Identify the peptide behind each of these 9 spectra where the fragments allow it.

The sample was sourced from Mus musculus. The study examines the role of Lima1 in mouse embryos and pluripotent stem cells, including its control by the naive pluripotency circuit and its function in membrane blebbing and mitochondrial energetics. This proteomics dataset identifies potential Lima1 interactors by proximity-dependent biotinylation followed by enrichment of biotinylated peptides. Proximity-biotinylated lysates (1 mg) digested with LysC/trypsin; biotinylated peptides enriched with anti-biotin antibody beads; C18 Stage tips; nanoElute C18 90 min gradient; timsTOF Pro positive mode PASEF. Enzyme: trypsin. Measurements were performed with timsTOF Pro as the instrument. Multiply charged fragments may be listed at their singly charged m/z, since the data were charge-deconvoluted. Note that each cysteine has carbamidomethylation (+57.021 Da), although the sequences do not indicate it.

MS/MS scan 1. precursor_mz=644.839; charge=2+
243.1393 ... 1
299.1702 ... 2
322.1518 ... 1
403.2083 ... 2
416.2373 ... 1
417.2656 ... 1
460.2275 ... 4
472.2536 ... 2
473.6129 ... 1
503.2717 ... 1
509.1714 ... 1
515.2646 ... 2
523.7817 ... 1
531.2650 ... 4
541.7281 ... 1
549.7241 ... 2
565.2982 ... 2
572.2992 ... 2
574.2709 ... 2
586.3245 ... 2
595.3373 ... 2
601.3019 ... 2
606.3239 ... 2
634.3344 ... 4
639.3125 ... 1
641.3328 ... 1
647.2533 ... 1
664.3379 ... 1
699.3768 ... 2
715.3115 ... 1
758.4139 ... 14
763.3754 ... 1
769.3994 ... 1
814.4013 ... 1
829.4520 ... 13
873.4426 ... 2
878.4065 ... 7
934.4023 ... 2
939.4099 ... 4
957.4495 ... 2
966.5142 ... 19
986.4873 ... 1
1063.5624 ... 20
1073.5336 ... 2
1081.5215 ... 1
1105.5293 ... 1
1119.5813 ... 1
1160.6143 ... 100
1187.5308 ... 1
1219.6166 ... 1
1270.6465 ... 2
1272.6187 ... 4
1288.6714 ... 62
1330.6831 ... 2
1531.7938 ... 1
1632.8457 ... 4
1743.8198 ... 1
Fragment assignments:
y12 1160.6143
prec 1288.6714
y11 1063.5624
y10 966.5142
y8 758.4139
y9 829.4520
b6 531.2650
b5 460.2275
APPH internal 403.2083
y12-NH3++ 572.2992
a6 503.2717
Best candidate: GAPPHAGGGIGLER
How sure: 85%
Other possibilities: none close
Molecular formula: C55H89N19O17; Monoisotopic mass: 1287.6684 Da; Bond coverage: 5 of 13; Observed mass: 1287.663 Da; Peptide ends: one end was not made by the enzyme

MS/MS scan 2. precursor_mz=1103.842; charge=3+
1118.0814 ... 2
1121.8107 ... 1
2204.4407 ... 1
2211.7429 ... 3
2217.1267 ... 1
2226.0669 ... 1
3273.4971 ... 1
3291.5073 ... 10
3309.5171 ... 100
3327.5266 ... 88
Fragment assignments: nothing assigned
Best candidate: none found
Observed mass: 3308.504 Da

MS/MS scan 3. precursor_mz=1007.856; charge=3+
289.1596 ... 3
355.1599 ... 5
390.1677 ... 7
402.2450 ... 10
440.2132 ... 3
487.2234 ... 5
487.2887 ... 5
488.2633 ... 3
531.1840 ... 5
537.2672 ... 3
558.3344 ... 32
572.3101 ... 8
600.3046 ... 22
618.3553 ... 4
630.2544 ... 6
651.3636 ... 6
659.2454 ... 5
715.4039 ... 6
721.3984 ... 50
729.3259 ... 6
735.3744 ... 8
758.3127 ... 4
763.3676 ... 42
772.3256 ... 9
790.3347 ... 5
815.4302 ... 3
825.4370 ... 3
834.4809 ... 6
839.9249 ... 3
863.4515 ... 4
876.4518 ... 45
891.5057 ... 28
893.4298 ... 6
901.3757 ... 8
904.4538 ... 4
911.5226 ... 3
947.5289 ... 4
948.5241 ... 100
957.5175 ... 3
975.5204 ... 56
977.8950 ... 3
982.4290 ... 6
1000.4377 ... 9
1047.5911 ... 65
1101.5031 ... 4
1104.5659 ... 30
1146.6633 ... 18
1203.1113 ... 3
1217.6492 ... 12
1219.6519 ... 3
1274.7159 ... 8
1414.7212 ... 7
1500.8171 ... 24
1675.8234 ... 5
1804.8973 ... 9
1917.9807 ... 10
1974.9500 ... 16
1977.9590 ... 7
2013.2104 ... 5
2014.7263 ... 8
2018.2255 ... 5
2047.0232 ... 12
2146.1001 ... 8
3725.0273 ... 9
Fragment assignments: nothing assigned
Best candidate: unknown
Observed mass: 3020.546 Da

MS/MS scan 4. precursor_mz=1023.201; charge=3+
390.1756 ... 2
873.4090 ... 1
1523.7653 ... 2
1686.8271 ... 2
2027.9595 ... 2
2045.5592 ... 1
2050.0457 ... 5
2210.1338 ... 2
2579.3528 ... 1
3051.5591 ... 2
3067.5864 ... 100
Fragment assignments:
prec 3067.5864
b14 1686.8271
b13 1523.7653
b3 390.1756
y22 2579.3528
Best candidate: FNQVEIKPEMIGHYLGEFSITYKPVK
How sure: 60%
Other possibilities: none close
Observed mass: 3066.581 Da

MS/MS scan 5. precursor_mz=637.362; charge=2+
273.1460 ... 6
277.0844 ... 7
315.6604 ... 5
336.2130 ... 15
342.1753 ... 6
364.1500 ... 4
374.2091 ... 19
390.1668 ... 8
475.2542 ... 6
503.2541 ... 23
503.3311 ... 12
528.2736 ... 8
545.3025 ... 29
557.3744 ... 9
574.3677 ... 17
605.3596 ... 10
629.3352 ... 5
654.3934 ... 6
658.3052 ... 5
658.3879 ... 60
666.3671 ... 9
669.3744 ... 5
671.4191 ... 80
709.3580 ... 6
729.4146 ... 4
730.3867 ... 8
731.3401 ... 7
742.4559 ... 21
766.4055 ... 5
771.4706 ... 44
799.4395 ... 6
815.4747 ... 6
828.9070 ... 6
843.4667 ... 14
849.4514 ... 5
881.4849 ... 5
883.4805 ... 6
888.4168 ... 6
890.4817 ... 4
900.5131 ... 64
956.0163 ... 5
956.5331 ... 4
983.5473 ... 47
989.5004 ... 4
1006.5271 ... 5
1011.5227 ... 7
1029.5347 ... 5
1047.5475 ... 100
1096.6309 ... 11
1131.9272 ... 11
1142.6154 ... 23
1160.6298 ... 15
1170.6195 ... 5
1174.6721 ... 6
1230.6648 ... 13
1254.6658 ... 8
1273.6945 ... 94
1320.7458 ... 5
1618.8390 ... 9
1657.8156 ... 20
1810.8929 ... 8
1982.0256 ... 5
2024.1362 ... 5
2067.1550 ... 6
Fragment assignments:
y9 1047.5475
y8 900.5131
y6 658.3879
y9-CH4SO 983.5473
y7 771.4706
y5 545.3025
y10-H2O 1142.6154
b4 503.2541
b3 374.2091
y10 1160.6298
b7 843.4667
y10-CH4SO 1096.6309
prec-CH4SO++ 605.3596
IM(ox)E internal 390.1668
y5-NH3 528.2736
M(ox)E internal 277.0844
a4 475.2542
y8-NH3 883.4805
INN internal 342.1753
y9-H2O 1029.5347
b6 729.4146
Best candidate: LIM(ox)ELINNVAK
How sure: 99%
Other possibilities: none close
Molecular formula: C56H100N14O17S; Monoisotopic mass: 1272.7112 Da; Bond coverage: 7 of 10; Observed mass: 1272.709 Da; Peptide ends: one end was not made by the enzyme

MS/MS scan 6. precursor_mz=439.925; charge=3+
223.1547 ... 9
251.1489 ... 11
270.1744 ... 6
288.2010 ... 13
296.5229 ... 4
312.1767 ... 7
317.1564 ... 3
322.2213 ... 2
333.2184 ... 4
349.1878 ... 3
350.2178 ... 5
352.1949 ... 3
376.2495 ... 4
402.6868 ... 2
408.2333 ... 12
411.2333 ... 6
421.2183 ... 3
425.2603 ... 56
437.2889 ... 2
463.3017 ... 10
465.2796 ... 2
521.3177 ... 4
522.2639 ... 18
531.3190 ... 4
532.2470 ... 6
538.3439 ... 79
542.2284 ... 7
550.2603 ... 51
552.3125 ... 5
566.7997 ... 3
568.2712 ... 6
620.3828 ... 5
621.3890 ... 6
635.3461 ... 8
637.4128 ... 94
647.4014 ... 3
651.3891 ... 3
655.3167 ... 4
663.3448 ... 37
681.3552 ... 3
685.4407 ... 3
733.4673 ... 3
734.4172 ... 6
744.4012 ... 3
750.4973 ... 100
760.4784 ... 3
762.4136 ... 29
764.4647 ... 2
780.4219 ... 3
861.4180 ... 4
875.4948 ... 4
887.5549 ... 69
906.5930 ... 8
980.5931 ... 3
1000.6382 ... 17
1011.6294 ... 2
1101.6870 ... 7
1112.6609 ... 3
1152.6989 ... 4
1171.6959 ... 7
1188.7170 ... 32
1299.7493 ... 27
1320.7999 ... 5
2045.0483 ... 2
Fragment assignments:
y6 750.4973
y5 637.4128
y4 538.3439
y7 887.5549
y3 425.2603
b5-H2O 550.2603
b6-H2O 663.3448
y10 1188.7170
b7-H2O 762.4136
y8 1000.6382
y2 288.2010
y3-NH3 408.2333
LH internal 251.1489
LHLV internal 463.3017
LH-CO internal 223.1547
y10-NH3 1171.6959
y9 1101.6870
b5 568.2712
HLV internal 350.2178
y5-NH3 620.3828
y4-NH3 521.3177
b8-H2O 875.4948
b7 780.4219
TLH internal 352.1949
b6 681.3552
y6-NH3 733.4673
TLHL internal 465.2796
Best candidate: ESTLHLVLHLR
How sure: 75%
Other possibilities: none close
Observed mass: 1316.753 Da

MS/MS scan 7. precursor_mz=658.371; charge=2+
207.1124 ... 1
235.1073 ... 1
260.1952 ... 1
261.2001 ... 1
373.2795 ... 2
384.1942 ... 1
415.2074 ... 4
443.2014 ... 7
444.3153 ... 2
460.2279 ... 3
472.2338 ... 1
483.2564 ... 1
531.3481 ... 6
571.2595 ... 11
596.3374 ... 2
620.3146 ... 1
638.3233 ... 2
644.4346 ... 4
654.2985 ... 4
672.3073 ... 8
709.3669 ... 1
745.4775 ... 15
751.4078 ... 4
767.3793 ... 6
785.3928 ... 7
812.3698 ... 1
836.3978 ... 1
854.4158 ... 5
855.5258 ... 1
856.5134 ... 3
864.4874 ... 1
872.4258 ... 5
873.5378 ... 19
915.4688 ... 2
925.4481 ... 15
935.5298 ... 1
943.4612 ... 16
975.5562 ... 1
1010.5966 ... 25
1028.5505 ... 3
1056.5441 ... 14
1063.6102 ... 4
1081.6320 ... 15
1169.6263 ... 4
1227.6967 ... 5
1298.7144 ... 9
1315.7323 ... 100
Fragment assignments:
prec 1315.7323
y9 1010.5966
y8 873.5378
b9 943.4612
b9-H2O 925.4481
y10 1081.6320
y7 745.4775
b10 1056.5441
b5 571.2595
b6 672.3073
b4 443.2014
b7 785.3928
b7-H2O 767.3793
y5 531.3481
b8-H2O 854.4158
b8 872.4258
a4 415.2074
b6-H2O 654.2985
b11 1169.6263
y6 644.4346
y8-NH3 856.5134
a10 1028.5505
y4 444.3153
a9 915.4688
y3 373.2795
y8-H2O 855.5258
a2 207.1124
b9++ 472.2338
b7-H2O++ 384.1942
b2 235.1073
y2 260.1952
Best candidate: SFAHQTISALIK
How sure: 99%
Other possibilities: none close
Molecular formula: C60H98N16O17; Monoisotopic mass: 1314.7296 Da; Bond coverage: 10 of 11; Observed mass: 1314.727 Da; Peptide ends: one end was not made by the enzyme

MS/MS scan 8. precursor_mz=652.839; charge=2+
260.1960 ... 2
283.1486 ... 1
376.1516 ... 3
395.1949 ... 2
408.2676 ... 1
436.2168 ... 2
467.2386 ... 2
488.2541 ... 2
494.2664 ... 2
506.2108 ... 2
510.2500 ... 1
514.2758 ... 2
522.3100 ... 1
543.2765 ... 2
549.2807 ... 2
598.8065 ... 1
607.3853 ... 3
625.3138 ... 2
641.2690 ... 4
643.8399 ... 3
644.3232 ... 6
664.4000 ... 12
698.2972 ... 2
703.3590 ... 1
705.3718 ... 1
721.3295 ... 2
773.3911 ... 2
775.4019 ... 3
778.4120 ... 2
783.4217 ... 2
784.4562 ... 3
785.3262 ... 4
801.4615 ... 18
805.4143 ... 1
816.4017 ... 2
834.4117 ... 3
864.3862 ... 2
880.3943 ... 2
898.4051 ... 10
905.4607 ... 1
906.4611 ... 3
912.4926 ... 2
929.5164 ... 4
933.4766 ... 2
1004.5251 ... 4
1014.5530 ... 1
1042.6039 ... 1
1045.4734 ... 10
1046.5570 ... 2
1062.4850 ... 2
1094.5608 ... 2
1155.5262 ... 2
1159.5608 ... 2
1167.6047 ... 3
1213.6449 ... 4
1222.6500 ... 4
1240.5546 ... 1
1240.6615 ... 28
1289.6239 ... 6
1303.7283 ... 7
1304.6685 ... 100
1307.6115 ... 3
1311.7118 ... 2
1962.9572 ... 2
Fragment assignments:
prec 1304.6685
y7 801.4615
y6 664.4000
b8 898.4051
b9 1045.4734
prec-NH3++ 644.3232
b7 785.3262
y8 929.5164
b5 641.2690
b8-CH4SO 834.4117
y5 607.3853
b3 376.1516
y8-NH3 912.4926
b6 698.2972
y2 260.1960
b10-CH4SO 1094.5608
b8-H2O 880.3943
y9 1042.6039
Best candidate: M(ox)DLQHGSLFLK
How sure: 99%
Other possibilities: none close
Molecular formula: C58H93N15O17S; Monoisotopic mass: 1303.6595 Da; Bond coverage: 8 of 10; Observed mass: 1303.663 Da; Peptide ends: one end was not made by the enzyme

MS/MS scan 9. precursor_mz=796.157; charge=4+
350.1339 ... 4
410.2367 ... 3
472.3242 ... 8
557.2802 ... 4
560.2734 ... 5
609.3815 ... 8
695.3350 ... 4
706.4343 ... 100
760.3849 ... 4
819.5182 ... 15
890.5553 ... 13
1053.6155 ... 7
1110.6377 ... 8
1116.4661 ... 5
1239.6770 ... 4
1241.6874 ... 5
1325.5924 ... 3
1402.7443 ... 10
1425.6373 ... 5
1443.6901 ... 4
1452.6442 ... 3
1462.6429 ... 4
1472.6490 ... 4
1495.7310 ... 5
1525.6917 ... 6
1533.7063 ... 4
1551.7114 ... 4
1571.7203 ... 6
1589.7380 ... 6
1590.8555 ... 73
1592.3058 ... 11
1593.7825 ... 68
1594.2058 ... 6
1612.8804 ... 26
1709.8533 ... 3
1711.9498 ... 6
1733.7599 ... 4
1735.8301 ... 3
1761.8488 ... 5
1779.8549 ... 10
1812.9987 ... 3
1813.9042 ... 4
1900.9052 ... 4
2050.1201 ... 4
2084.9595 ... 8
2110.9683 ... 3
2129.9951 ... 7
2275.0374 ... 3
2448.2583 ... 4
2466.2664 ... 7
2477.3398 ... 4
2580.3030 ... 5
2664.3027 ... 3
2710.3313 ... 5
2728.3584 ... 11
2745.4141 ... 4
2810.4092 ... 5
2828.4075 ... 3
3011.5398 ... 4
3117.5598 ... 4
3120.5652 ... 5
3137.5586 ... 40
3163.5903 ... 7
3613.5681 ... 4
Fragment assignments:
y6 706.4343
y14 1612.8804
y7 819.5182
y8 890.5553
y12 1402.7443
b18 1779.8549
y4 472.3242
y5 609.3815
y10 1110.6377
y23 2466.2664
y9 1053.6155
y15 1711.9498
b18-H2O 1761.8488
PIYEG internal 560.2734
y11 1239.6770
YEG internal 350.1339
b16-H2O 1551.7114
y23-H2O 2448.2583
b21-H2O 2110.9683
b15-H2O 1452.6442
y16 1812.9987
Best candidate: TTGIVM(ox)D(-h2o)SGDGVTHTVPIYEGYALPHAILR
How sure: 5%
Other possibilities: TTGIVM(ox)DSGDGVT(-h2o)HTVPIYEGYALPHAILR, probability 5%; T(-h2o)TGIVM(ox)DSGDGVTHTVPIYEGYALPHAILR, probability 5%; TT(-h2o)GIVM(ox)DSGDGVTHTVPIYEGYALPHAILR, probability 5%
Positional isomers that this scan does not fully resolve.
Observed mass: 3180.599 Da